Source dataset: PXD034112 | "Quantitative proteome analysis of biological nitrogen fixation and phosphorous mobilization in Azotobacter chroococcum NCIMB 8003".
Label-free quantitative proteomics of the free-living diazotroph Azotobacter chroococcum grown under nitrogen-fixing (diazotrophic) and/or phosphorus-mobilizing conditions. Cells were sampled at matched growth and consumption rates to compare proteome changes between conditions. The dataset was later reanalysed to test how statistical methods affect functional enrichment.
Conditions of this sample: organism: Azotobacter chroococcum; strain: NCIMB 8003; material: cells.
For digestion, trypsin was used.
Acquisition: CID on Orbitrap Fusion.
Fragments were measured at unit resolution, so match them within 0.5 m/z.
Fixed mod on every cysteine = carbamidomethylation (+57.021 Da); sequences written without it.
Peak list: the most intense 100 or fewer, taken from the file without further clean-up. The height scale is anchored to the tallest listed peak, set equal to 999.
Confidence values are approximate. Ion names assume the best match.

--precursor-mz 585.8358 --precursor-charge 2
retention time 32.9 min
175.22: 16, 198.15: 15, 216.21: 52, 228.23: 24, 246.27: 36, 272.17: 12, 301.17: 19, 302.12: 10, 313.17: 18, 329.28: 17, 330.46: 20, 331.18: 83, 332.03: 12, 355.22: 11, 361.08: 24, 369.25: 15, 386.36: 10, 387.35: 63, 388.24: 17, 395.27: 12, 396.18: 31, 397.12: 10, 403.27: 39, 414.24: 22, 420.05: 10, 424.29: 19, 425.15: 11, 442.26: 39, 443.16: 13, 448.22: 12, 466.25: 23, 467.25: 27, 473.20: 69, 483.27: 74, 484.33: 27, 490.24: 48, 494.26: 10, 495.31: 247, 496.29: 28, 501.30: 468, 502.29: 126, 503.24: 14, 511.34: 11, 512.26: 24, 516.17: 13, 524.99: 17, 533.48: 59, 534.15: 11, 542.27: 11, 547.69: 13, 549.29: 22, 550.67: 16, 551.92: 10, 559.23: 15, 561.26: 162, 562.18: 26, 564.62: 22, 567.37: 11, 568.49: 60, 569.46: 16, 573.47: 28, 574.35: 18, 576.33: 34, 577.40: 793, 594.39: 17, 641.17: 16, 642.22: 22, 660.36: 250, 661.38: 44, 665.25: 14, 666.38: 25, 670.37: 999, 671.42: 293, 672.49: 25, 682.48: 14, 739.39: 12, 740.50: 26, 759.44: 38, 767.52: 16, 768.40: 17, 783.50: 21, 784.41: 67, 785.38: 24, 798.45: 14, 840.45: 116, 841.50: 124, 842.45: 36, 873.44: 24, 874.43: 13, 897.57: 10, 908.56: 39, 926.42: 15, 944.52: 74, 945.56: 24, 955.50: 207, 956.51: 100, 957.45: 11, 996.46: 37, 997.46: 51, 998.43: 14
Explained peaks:
| m/z | ion |
|---|---|
| 216.21 | b2 |
| 331.18 | b3 |
| 403.27 | y3 |
| 483.27 | b5-H2O |
| 501.30 | b5 |
| 502.29 | y4 |
| 503.24 | y4 isotope |
| 573.47 | y5 |
| 670.37 | y6 |
| 671.42 | y6 isotope |
| 783.50 | y7 |
| 840.45 | y8 |
| 955.50 | y9 |
| 956.51 | y9 isotope |
| 996.46 | b10 |
Shortlist:
1. SKDGIPAVVER [99%]
Molecular formula: C50H87N15O17
Precursor error: +14.2 ppm
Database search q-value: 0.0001
Precursor neutral mass: 1169.657 Da
Stretches of unproven order: S1-K2, V9-E10